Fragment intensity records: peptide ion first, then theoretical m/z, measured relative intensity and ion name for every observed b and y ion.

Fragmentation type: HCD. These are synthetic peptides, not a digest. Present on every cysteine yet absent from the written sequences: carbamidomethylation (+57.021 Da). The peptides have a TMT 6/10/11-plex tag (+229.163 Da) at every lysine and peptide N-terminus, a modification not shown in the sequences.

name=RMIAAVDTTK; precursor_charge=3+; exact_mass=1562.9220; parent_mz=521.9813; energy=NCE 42
mass/charge   intensity         Ion
-----------------------------------
    376.276         100          y1
    493.786          60        b7^2
    477.323          59          y2
    578.371          56          y3
    693.398          54          y4
    386.739          39        b5^2
    351.220          32        b4^2
    772.470          30          b5
    701.433          24          b4
    193.639          14        b1^2
    386.271          12          b1
    436.273          12        b6^2
    986.565          11          b7
    259.160          10        b2^2
    315.702          10        b3^2
    630.396           7          b3
    792.466           7          y5
    544.310           5        b8^2
    863.504           5          y6
//

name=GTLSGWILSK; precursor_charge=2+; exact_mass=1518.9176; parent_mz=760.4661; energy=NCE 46
mass/charge   intensity         Ion
-----------------------------------
    645.377         100          b5
    388.239          87          b2
    588.355          58          b4
    831.456          58          b6
    463.308          52          y2
    501.323          49          b3
    376.276          48          y1
    287.192          47          b1
    576.392          35          y3
    944.540          19          b7
    617.374          15        y9^2
    689.476          15          y4
    932.577           6          y6
   1057.624           4          b8
    875.555           3          y5
   1019.609           3          y7
//

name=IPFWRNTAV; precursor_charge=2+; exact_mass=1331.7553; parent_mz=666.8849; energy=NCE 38
mass/charge   intensity         Ion
-----------------------------------
    343.254         100          b1
    990.516          94          y8
    587.375          15          b3
    465.282           7        b5^2
    773.455           6          b4
    746.394           5          y6
    893.463           5          y7
    572.827           4        b7^2
    560.315           3          y5
    189.123           2          y2
    440.307           2          b2
    495.761           2        y8^2
    522.303           2        b6^2
    118.086           1          y1
//

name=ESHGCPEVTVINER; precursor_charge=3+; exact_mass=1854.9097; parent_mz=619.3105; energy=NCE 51
mass/charge   intensity         Ion
-----------------------------------
    446.245         100          b2
    359.213          73          b1
    292.156          66        b3^2
    175.119          41          y1
    320.666          26        b4^2
    583.304          18          b3
    640.325          18          b4
    531.289          11          y4
    400.682          10        b5^2
    731.405          10          y6
    304.162           7          y2
    630.357           7          y5
    830.473           6          y7
    418.204           4          y3
    800.356           3          b5
    959.516           3          y8
   1056.568           2          y9
    513.729           1        b7^2
//

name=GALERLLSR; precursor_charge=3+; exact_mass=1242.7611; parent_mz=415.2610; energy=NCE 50
mass/charge   intensity         Ion
-----------------------------------
    358.229         100          b2
    287.192          68          b1
    175.119          65          y1
    471.313          34          b3
    262.151          22          y2
    375.235          22          y3
    488.319          19          y4
    600.355          14          b4
    378.732           9        b5^2
    869.541           4          b6
    322.714           1        y5^2
    435.274           1        b6^2
//

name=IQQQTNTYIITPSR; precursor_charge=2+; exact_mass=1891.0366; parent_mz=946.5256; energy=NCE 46
mass/charge   intensity         Ion
-----------------------------------
    343.254         100          b1
    471.313          84          b2
    175.119          69          y1
    599.371          47          b3
    359.204          39          y3
    727.430          38          b4
    942.521          22          b6
    828.478          18          b5
    460.251          15          y4
   1043.568          11          b7
    573.336           7          y5
    686.420           6          y6
    849.483           6          y7
    262.151           5          y2
    950.531           4          y8
   1064.573           3          y9
   1206.632           3          b8
   1165.621           2         y10
//

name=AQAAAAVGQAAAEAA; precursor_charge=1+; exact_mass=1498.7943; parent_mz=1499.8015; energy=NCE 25
mass/charge   intensity         Ion
-----------------------------------
    812.483         100          b7
   1339.717          66         b13
   1410.754          63         b14
   1139.637          62         b11
    997.563          57          b9
    713.414          54          b6
   1068.600          53         b10
   1210.674          41         b12
    642.377          37          b5
    869.504          24          b8
    571.340          21          b4
    500.303          12          b3
    429.266           7          b2
//

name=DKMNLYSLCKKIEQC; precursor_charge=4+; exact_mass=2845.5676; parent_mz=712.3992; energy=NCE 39
mass/charge   intensity         Ion
-----------------------------------
    474.273         100        b4^2
    712.394          97        y7^2
    345.197          57          b1
    530.815          49        b5^2
    612.347          37        b6^2
    655.863          33        b7^2
    179.048          30          y1
    351.731          19        b2^2
    417.251          16        b3^2
    812.452          14        y9^2
    906.492          14          y5
    947.538          11          b4
    893.983           9       y10^2
    632.378           7        y6^2
    647.702           7       b10^3
    792.420           7        b9^2
    833.496           7          b3
   1060.623           7          b5
   1223.686           6          b6
    307.107           5          y2
    834.800           5       y14^3
    950.525           5       y11^2
    768.936           4        y8^2
   1423.780           4          y7
//

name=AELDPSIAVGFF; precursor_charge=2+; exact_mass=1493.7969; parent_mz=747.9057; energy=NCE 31
mass/charge   intensity         Ion
-----------------------------------
    658.361         100          b4
    842.446          89          b6
   1026.567          73          b8
    955.530          40          b7
   1182.657          27         b10
    313.155          23          y2
   1125.635          18          b9
    166.086          12          y1
    543.334           7          b3
    430.250           6          b2
    755.414           4          b5
    370.176           3          y3
    301.207           2          b1
//

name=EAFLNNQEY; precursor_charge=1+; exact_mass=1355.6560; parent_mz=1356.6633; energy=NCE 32
mass/charge   intensity         Ion
-----------------------------------
    577.318         100          b3
    690.402          64          b4
    430.250          51          b2
    804.445          51          b5
    918.488          38          b6
    359.213          34          b1
   1046.547          28          b7
   1175.589          23          b8
    182.081           1          y1
    667.268           1          y5
//